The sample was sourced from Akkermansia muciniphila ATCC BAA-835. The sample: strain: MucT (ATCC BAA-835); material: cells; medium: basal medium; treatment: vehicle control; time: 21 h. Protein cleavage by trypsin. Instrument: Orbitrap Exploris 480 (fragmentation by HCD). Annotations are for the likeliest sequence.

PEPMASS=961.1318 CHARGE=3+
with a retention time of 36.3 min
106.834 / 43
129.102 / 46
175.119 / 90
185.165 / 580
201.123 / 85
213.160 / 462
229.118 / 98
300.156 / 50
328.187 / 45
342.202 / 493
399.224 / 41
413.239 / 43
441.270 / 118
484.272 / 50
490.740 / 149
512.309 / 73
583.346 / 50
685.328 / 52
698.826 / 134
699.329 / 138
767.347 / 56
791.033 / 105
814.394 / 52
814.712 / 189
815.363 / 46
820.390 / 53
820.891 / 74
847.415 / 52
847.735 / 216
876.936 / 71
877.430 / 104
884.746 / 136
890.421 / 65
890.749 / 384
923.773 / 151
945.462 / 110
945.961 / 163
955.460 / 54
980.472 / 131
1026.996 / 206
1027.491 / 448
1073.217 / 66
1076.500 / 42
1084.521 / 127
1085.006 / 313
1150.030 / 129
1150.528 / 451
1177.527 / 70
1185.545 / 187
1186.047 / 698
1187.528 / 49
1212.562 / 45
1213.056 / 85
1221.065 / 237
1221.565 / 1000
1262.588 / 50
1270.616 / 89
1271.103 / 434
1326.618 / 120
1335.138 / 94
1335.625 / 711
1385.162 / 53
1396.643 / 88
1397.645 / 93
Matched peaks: 175.119 -> y1, 980.472 -> y8, 490.740 -> y8 2+, 1396.643 -> y12, 698.826 -> y12 2+, 820.390 -> y14 2+, 876.936 -> y15 2+, 945.462 -> y16 2+, 1026.996 -> y17 2+, 1084.521 -> y18 2+, 1150.030 -> y19 2+, 1185.545 -> y20 2+, 1221.065 -> y21 2+, 1270.616 -> y22 2+, 1335.138 -> y23 2+, 890.421 -> y23 3+, 213.160 -> b2, 342.202 -> b3, 441.270 -> b4, 512.309 -> b5, 583.346 -> b6, 1212.562 -> y21-NH3 2+, 1326.618 -> y23-NH3 2+, 185.165 -> a2, 955.460 -> prec-NH3 3+, 300.156 -> int. EVA, 328.187 -> int. VEV, 399.224 -> int. VEVA, 699.329 -> y12 2+ isotope, 820.891 -> y14 2+ isotope, 877.430 -> y15 2+ isotope, 945.961 -> y16 2+ isotope, 1027.491 -> y17 2+ isotope, 1213.056 -> y21-NH3 2+ isotope, 1397.645 -> y12 isotope
Rank 1: LVEVAAMDYHLKDMGIDMAGEFNRR
Estimated probability: 99%
Also possible: none close
Molecular formula: C124H197N35O38S3
Precursor mass error: +0.5 ppm
Bond coverage: 13 of 24
Source protein: HPr kinase/phosphorylase (hprK, B2UMM0)
Residues: 286-310
Protein's organism: Akkermansia muciniphila
Precursor neutral mass: 2880.374 Da
Residues whose order the peaks leave open: L1-V2, K12-D13, M14-D17, M18-R24